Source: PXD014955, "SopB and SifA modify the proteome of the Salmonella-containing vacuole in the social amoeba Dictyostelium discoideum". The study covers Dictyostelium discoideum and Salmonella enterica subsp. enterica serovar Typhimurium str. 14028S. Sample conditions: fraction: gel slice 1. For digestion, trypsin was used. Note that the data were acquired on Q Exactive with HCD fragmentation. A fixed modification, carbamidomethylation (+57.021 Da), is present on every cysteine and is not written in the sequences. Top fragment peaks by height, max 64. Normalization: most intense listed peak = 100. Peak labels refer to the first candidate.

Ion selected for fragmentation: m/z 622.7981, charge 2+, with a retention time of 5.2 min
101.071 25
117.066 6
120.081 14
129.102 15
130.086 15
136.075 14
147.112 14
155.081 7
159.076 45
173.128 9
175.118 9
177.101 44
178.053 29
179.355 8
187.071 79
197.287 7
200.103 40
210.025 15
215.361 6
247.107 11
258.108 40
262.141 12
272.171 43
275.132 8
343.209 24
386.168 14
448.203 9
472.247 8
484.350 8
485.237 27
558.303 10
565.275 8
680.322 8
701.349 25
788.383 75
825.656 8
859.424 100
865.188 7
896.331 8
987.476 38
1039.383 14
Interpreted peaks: y1+ +R 175.118, y2+ +P 272.171, y3+ +A 343.209, y4+ +E 472.247, y6+ +TQ 701.349, y7+ +S 788.383, y8+ +A 859.424, y9+ +Q 987.476, y11++ +AA 565.275, b2+ +DA 187.071, b3+ +A 258.108, b4+ +Q 386.168, y9-H2O++ 485.237, a2+ 159.076, internal-AQ 200.103, imm Q 101.071
First choice: DAAQASTQEAPR
ID confidence: 0.99
Mods: none; Mass error: +1.9 ppm; Bond coverage: 10 of 11; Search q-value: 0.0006; Protein's organism: Dictyostelium discoideum; Neutral mass: 1243.582 Da; Order taken from the database: T7-Q8